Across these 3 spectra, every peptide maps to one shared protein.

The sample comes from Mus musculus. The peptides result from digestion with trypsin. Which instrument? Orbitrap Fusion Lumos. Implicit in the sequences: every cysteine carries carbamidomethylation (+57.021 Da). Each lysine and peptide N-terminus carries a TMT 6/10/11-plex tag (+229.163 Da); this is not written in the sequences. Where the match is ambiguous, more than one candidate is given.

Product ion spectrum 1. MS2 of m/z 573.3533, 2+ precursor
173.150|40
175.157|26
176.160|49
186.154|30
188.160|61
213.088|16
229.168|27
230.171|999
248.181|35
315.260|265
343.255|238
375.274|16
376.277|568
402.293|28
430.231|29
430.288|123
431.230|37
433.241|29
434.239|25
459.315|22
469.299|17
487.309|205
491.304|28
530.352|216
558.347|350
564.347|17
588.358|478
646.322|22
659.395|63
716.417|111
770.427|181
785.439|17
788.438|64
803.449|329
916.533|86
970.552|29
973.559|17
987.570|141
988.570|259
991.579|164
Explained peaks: {"230.171": "whole tag", "376.277": "y1", "588.358": "y3", "558.347": "b4", "803.449": "y6", "315.260": "a1", "343.255": "b1", "530.352": "a4", "487.309": "b3", "770.427": "b6", "430.288": "b2", "716.417": "y5", "659.395": "y4", "491.304": "y2", "402.293": "a2", "459.315": "a3", "564.347": "precursor-H2O 2+", "785.439": "y6-H2O", "469.299": "b3-H2O", "213.088": "internal PD"}
Best match: ISGAPDK, near certain, 99%

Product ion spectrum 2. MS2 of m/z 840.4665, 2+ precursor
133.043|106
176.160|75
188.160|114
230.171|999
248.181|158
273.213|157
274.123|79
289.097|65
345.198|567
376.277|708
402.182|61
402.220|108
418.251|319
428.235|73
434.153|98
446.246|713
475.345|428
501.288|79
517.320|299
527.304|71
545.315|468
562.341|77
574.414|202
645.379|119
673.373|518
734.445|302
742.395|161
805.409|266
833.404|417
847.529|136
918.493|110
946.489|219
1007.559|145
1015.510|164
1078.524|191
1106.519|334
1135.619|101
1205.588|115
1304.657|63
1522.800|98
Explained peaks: {"230.171": "whole tag", "446.246": "b2", "376.277": "y1", "345.198": "b1", "673.373": "b4", "545.315": "b3", "475.345": "y2", "833.404": "b5", "1106.519": "b7", "418.251": "a2", "734.445": "y4", "517.320": "a3", "805.409": "a5", "946.489": "b6", "574.414": "y3", "1078.524": "a7", "1007.559": "y6", "847.529": "y5", "645.379": "a4", "1205.588": "b8", "918.493": "a6", "133.043": "immonium C(cam)", "1135.619": "y7", "434.153": "internal CLC", "274.123": "internal CL", "428.235": "b2-H2O", "527.304": "b3-H2O", "289.097": "internal QC", "1304.657": "b9", "402.182": "internal QCL"}
Best match: DTVQCLCVVK, near certain, 99%

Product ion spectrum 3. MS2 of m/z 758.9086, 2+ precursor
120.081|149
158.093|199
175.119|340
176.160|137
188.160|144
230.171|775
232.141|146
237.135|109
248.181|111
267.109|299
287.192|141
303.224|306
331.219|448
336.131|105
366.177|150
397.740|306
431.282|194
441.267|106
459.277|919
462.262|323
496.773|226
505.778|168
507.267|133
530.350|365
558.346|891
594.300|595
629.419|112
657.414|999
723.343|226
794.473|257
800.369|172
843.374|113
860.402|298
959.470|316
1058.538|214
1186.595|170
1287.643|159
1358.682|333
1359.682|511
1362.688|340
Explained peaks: {"657.414": "b4", "459.277": "b2", "558.346": "b3", "230.171": "whole tag", "594.300": "y5", "331.219": "b1", "530.350": "a3", "175.119": "y1", "462.262": "b6 2+", "959.470": "y8", "397.740": "b5 2+", "303.224": "a1", "267.109": "internal HE", "860.402": "y7", "794.473": "b5", "496.773": "b7-H2O 2+", "723.343": "y6", "1058.538": "y9", "158.093": "y1-NH3", "431.282": "a2", "1186.595": "y10", "505.778": "b7 2+", "366.177": "internal VHE", "120.081": "immonium F", "232.141": "y2", "507.267": "y4", "843.374": "y7-NH3", "629.419": "a4", "237.135": "internal VH", "441.267": "b2-H2O"}
Best match: TQVVHESFQGR, near certain, 99%

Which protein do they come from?
Myelin-associated glycoprotein (Mag, P20917).

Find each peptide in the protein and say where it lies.
TQVVHESFQGR (78-88), DTVQCLCVVK (426-435), ISGAPDK (564-570).

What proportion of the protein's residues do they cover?
28 of 627 residues, which is 4%.